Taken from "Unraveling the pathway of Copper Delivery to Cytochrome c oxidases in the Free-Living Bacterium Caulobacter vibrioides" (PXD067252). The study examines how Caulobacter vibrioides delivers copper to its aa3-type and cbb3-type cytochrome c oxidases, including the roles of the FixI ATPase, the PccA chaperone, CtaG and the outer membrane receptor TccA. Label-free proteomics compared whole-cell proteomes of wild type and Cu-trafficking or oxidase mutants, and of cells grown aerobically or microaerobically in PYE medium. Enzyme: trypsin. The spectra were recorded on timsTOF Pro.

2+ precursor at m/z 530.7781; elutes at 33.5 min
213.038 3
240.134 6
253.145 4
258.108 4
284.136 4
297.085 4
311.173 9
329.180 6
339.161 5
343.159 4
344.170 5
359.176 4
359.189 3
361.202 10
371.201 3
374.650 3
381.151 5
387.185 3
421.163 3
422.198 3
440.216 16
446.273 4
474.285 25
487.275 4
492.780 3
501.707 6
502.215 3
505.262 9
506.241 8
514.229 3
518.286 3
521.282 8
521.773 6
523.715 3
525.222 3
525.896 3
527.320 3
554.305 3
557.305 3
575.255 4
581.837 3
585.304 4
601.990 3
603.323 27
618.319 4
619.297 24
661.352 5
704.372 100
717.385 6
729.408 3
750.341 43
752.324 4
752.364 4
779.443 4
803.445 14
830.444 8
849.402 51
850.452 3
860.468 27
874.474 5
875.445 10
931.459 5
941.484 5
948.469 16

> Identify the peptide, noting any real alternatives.
  EAGVTEIWR | confident

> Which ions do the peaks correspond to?
704.372 = y5; 860.468 = y7; 603.323 = y4; 474.285 = y3; 440.216 = b5-H2O; 803.445 = y6; 361.202 = y2; 521.773 = p-H2O 2+; 339.161 = b4-H2O; 344.170 = y2-NH3; 258.108 = b3; 585.304 = y4-H2O

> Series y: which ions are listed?
y2, y3, y4, y5, y6 and y7.

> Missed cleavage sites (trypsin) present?
Zero.